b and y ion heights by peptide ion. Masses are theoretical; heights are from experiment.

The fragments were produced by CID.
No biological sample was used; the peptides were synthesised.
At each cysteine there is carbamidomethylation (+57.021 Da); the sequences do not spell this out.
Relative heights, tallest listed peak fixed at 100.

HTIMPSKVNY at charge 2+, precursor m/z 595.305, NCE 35
182.081 -- 3 = y1+
239.114 -- 58 = b2+
290.649 -- 17 = b5++
296.124 -- 22 = y2+
334.165 -- 7 = b6++
352.198 -- 19 = b3+
395.193 -- 8 = y3+
398.213 -- 2 = b7++
419.710 -- 2 = y7++
447.747 -- 9 = b8++
483.238 -- 78 = b4+
504.768 -- 50 = b9++
523.287 -- 5 = y4+
526.776 -- 8 = y9++
580.291 -- 4 = b5+
610.320 -- 3 = y5+
667.323 -- 8 = b6+
707.372 -- 100 = y6+
795.418 -- 20 = b7+
838.413 -- 57 = y7+
894.487 -- 21 = b8+
951.497 -- 93 = y8+
1008.530 -- 5 = b9+
1052.544 -- 33 = y9+

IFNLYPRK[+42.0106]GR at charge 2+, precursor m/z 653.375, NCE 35
232.140 -- 6 = y2+
261.160 -- 30 = b2+
328.204 -- 14 = y5++
375.203 -- 100 = b3+
402.246 -- 25 = y3+
409.735 -- 23 = y6++
452.756 -- 2 = b7++
466.277 -- 31 = y7++
488.287 -- 28 = b4+
523.299 -- 48 = y8++
537.808 -- 18 = b8++
558.347 -- 5 = y4+
566.319 -- 6 = b9++
596.833 -- 50 = y9++
655.400 -- 2 = y5+
818.463 -- 22 = y6+
904.504 -- 12 = b7+
931.547 -- 11 = y7+
1045.590 -- 13 = y8+
1074.609 -- 7 = b8+
1131.631 -- 36 = b9+

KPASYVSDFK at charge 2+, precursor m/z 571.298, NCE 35
226.155 -- 3 = b2+
294.181 -- 66 = y2+
496.240 -- 3 = y4+
498.245 -- 3 = b9++
507.251 -- 19 = y9++
547.287 -- 2 = b5+
595.309 -- 2 = y5+
646.356 -- 4 = b6+
733.388 -- 1 = b7+
758.372 -- 3 = y6+
845.404 -- 10 = y7+
848.415 -- 100 = b8+
916.441 -- 15 = y8+
995.483 -- 9 = b9+
1013.494 -- 42 = y9+

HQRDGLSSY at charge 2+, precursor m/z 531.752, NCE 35
182.081 -- 23 = y1+
266.125 -- 19 = b2+
269.113 -- 23 = y2+
297.641 -- 3 = b5++
354.183 -- 27 = b6++
356.145 -- 9 = y3+
397.699 -- 73 = b7++
399.193 -- 2 = y7++
422.226 -- 10 = b3+
441.215 -- 100 = b8++
463.222 -- 3 = y8++
469.229 -- 2 = y4+
537.253 -- 12 = b4+
594.274 -- 9 = b5+
641.278 -- 1 = y6+
707.358 -- 47 = b6+
794.390 -- 15 = b7+
797.379 -- 62 = y7+
881.422 -- 8 = b8+
925.437 -- 71 = y8+

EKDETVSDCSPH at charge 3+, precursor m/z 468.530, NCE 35
156.077 -- 2 = y1+
250.600 -- 3 = y4++
253.130 -- 2 = y2+
308.113 -- 10 = y5++
340.162 -- 10 = y3+
351.669 -- 100 = b6++
395.185 -- 5 = b7++
401.163 -- 9 = y7++
451.687 -- 4 = y8++
452.698 -- 7 = b8++
500.192 -- 23 = y4+
502.214 -- 2 = b4+
532.714 -- 4 = b9++
573.722 -- 1 = y10++
603.262 -- 6 = b5+
615.219 -- 23 = y5+
702.251 -- 81 = y6+
789.362 -- 1 = b7+
801.320 -- 1 = y7+

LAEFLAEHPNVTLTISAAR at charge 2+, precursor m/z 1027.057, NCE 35
404.225 -- 3 = y4+
461.239 -- 2 = b4+
517.309 -- 1 = y5+
574.324 -- 2 = b5+
618.357 -- 5 = y6+
640.359 -- 3 = y12++
645.361 -- 3 = b6+
661.841 -- 3 = b12++
731.441 -- 3 = y7+
740.399 -- 6 = y14++
768.906 -- 2 = b14++
774.403 -- 6 = b7+
796.941 -- 3 = y15++
832.489 -- 8 = y8+
870.476 -- 6 = y16++
911.462 -- 41 = b8+
931.557 -- 3 = y9+
934.997 -- 6 = y17++
970.515 -- 4 = y18++
1008.515 -- 2 = b9+
1045.600 -- 4 = y10+
1122.558 -- 1 = b10+
1142.653 -- 100 = y11+
1221.626 -- 3 = b11+
1279.712 -- 38 = y12+
1322.674 -- 1 = b12+
1408.754 -- 12 = y13+
1435.758 -- 2 = b13+
1479.791 -- 10 = y14+
1592.875 -- 2 = y15+
1649.890 -- 2 = b15+
1878.996 -- 2 = b18+

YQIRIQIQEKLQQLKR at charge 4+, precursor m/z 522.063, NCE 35
292.129 -- 6 = b2+
393.253 -- 2 = y6++
401.732 -- 2 = b6++
428.598 -- 1 = y10+++
457.301 -- 1 = y7++
458.274 -- 2 = b7++
471.945 -- 2 = b11+++
508.979 -- 3 = y12+++
561.314 -- 13 = b4+
585.851 -- 4 = y9++
586.825 -- 1 = b9++
598.707 -- 100 = y14+++
641.393 -- 20 = y15+++
642.393 -- 5 = y10++
672.415 -- 1 = y5+
762.965 -- 1 = y12++
802.457 -- 2 = b6+